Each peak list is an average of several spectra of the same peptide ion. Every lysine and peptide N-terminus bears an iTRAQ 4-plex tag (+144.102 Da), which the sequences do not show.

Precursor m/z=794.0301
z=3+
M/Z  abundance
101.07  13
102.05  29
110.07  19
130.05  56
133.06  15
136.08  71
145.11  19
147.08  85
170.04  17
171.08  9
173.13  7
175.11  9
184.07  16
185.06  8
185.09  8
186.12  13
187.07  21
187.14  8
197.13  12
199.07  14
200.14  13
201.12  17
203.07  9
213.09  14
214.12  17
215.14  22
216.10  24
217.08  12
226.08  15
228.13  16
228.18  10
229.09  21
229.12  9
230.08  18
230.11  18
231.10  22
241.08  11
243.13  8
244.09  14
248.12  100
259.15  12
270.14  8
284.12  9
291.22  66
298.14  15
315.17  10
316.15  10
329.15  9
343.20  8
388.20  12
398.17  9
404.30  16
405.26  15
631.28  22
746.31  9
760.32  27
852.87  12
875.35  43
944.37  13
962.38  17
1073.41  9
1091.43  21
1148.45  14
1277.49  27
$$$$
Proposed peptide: NEENEDSEGELTNVDSIITQ (99%)
PTMs: only the fixed ones | Chemical formula: C93[13C]3H154N25[15N]O44 | Calculated monoisotopic mass: 2379.0683 Da | Protein: Chloroquine resistance transporter (CRT, Q8IBZ9) | Species: Plasmodium falciparum | Stretches of unproven order: E3-N4, L11-I18
Assignments: 248.12 [y2], 147.08 [y1], 130.05 [y1-NH3], 875.35 [b6], 102.05 [imm. E], 1277.49 [b10], 760.32 [b5], 216.10 [internal-TN], 215.14 [internal-LT], 231.10 [y2-NH3], 631.28 [b4], 187.07 [internal-EG], 1091.43 [b8], 145.11 [tag ion], 230.11 [y2-H2O], 962.38 [b7], 201.12 [internal-SI], 214.12 [internal-NV], 226.08 [internal-EN-H2O], 298.14 [internal-DSI-H2O], 1148.45 [b9], 244.09 [internal-EN], 199.07 [internal-SE-H2O], 186.12 [internal-NV-CO], 944.37 [b7-H2O], 101.07 [imm. Q], 259.15 [b1], 197.13 [internal-LT-H2O], 388.20 [b2], 217.08 [internal-SE], 316.15 [internal-DSI], 315.17 [internal-TNV], 203.07 [internal-DS], 329.15 [internal-NVD], 1073.41 [b8-H2O], 185.06 [internal-DS-H2O], 187.14 [internal-LT-CO], 343.20 [y3-H2O], 243.13 [internal-EL], 173.13 [internal-SI-CO]

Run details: The sample was taken from Plasmodium falciparum. Fragmentation | HCD.